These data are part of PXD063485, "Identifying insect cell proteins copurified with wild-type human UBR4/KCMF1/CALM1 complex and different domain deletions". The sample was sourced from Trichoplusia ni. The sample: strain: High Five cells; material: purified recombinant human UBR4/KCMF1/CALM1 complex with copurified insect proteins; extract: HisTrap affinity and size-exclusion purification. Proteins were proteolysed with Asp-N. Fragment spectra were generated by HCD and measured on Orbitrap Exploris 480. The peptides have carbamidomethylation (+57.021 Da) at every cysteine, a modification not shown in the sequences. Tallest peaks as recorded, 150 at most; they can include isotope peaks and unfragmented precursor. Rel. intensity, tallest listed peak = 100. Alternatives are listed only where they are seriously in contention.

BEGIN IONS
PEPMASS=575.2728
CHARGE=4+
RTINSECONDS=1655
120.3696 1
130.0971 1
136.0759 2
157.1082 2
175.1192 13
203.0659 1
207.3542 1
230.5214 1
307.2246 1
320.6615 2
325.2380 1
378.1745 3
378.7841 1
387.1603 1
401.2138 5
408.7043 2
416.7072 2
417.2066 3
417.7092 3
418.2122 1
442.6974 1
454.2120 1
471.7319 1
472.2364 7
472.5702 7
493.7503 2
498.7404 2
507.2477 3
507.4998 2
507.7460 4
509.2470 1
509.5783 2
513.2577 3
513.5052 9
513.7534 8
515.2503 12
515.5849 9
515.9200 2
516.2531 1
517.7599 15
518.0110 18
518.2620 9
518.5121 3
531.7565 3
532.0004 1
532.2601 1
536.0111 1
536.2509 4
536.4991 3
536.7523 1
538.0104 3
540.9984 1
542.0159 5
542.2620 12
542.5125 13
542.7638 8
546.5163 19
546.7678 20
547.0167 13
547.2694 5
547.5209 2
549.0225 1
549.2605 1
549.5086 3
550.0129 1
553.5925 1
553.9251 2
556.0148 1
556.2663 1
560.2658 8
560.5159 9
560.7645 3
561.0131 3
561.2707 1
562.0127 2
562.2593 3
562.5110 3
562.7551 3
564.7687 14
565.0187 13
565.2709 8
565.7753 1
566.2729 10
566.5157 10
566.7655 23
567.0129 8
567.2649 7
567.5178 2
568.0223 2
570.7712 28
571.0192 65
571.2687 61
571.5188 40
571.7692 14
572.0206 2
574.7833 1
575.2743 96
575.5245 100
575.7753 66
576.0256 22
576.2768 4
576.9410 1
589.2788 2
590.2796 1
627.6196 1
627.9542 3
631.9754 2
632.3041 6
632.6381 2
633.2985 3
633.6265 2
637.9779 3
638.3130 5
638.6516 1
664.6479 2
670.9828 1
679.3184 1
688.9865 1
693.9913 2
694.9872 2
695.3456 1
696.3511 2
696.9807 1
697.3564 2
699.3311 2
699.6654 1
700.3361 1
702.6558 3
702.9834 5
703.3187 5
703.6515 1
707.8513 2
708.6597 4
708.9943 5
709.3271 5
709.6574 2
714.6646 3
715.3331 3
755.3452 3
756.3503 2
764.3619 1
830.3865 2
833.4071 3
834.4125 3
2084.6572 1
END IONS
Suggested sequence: DDRPRDEGGWRSANREPER (probable, 90%)
Mods: none | Calculated mass: 2297.0646 Da | Matched intensity: 68% | Bond coverage: 8 of 18 | From protein: Eukaryotic translation initiation factor 3 subunit A (LOC113502878, A0A7E5WI27) | Protein positions: 1002-1020 | Taxon: Trichoplusia ni | Order taken from the database: P4-R5, G8-E16, P17-E18
Peak labels: y1-H2O 157.1082 | y1 175.1192 | a2 203.0659 | b5²⁺ 320.6615 | b6²⁺ 378.1745 | b3 387.1603 | y3 401.2138 | b7²⁺ 442.6974 | y12³⁺ 472.2364 | y12³⁺ isotope 472.5702 | y13³⁺ 515.2503 | y13³⁺ isotope 515.5849 | y13³⁺ 2nd isotope 515.9200 | y13³⁺ 3rd isotope 516.2531 | y17⁴⁺ 517.7599 | y17⁴⁺ isotope 518.0110 | y17⁴⁺ 2nd isotope 518.2620 | y17⁴⁺ 3rd isotope 518.5121 | y18⁴⁺ 546.5163 | y18⁴⁺ isotope 546.7678 | y18⁴⁺ 2nd isotope 547.0167 | y18⁴⁺ 3rd isotope 547.2694 | y14³⁺ 553.5925 | y14³⁺ isotope 553.9251 | precursor-H2O⁴⁺ 570.7712 | precursor-NH3⁴⁺ 571.0192 | precursor-NH3⁴⁺ isotope 571.2687 | precursor-NH3⁴⁺ 2nd isotope 571.5188 | precursor-NH3⁴⁺ 3rd isotope 571.7692 | precursor⁴⁺ 575.2743 | precursor⁴⁺ isotope 575.5245 | precursor⁴⁺ 2nd isotope 575.7753 | precursor⁴⁺ 3rd isotope 576.0256 | b16³⁺ 633.2985 | y16³⁺ 637.9779 | y16³⁺ isotope 638.3130 | y16³⁺ 2nd isotope 638.6516 | y12-NH3²⁺ 699.3311 | y12²⁺ 707.8513 | b18³⁺ 708.6597 | b18³⁺ isotope 708.9943 | b18³⁺ 2nd isotope 709.3271 | b18³⁺ 3rd isotope 709.6574 | b6 755.3452 | b6 isotope 756.3503